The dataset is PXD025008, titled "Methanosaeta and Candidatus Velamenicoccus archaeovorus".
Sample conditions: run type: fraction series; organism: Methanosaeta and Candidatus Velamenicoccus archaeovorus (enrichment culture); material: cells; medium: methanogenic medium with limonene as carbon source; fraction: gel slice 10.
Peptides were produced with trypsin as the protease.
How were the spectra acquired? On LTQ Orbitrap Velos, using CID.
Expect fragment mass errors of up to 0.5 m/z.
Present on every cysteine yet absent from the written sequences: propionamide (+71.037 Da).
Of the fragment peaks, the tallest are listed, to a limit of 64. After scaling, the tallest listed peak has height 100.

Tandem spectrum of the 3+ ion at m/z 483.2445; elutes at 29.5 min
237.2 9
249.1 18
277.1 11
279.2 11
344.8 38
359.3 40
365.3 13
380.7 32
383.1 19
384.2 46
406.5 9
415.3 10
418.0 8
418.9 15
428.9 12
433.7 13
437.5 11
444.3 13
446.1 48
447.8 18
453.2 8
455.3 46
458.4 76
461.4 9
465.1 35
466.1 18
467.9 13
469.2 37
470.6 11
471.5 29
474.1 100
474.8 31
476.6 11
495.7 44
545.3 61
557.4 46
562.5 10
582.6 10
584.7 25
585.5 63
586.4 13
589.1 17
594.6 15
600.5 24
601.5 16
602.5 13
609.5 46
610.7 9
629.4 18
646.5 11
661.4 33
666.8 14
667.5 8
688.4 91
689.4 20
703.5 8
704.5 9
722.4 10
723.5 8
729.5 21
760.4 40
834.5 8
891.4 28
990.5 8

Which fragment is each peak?
359.3 (y3), 458.4 (y4), 557.4 (y5), 279.2 (y5²⁺), 688.4 (y6), 344.8 (y6²⁺), 661.4 (b6), 760.4 (b7), 380.7 (b7²⁺), 891.4 (b8), 446.1 (b8²⁺), 990.5 (b9), 495.7 (b9²⁺), 545.3 (b10²⁺), 589.1 (b11²⁺), 437.5 (b8-H2O²⁺), 689.4 (y6+i)

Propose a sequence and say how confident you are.
- TQTSNEVMVVSPR, probability 0.99

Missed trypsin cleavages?
It has none.

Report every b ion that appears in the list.
b6, b7, b8, b9, b10 and b11.

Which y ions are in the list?
y3, y4, y5 and y6.